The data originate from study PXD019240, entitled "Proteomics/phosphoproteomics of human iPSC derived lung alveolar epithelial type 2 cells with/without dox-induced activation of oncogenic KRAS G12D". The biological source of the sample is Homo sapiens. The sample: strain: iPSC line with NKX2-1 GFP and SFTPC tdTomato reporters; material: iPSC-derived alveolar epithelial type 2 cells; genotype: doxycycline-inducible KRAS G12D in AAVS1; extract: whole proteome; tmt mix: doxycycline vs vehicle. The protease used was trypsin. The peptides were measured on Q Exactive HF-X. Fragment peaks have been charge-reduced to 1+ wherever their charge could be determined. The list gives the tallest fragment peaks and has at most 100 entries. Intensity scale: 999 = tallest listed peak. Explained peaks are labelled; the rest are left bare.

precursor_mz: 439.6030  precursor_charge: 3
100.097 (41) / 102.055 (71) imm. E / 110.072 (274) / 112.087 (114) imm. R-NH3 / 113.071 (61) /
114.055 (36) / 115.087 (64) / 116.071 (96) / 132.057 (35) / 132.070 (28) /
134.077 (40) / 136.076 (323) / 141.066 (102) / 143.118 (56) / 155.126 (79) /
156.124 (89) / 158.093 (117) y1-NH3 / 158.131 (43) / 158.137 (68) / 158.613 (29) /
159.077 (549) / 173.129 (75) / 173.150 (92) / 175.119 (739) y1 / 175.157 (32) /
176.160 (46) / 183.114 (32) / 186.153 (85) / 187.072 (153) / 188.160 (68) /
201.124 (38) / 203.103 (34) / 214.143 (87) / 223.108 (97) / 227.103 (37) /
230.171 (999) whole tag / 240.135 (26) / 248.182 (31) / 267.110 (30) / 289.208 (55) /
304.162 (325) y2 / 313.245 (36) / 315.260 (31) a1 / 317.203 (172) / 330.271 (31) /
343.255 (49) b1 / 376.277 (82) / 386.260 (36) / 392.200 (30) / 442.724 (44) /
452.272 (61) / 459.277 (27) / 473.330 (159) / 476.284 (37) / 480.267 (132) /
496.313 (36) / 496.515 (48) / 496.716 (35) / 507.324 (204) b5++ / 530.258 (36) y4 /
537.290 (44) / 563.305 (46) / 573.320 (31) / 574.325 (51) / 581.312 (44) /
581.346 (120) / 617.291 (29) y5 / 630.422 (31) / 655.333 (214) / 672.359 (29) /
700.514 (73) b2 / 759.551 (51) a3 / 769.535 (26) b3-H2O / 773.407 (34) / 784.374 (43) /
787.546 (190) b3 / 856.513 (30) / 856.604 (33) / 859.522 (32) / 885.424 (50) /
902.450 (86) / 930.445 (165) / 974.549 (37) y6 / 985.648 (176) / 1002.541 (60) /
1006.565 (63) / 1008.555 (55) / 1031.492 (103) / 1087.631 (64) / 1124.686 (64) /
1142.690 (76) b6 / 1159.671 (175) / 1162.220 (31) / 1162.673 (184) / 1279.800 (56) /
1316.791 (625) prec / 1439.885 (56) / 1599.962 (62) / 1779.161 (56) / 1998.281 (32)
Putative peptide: (+229.16)-LK(+229.16)SPEER
Match confidence: fairly confident
Precursor mass error: +0.5 ppm
Bond coverage: 5 of 6
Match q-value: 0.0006
Stretches of unproven order: P4-E5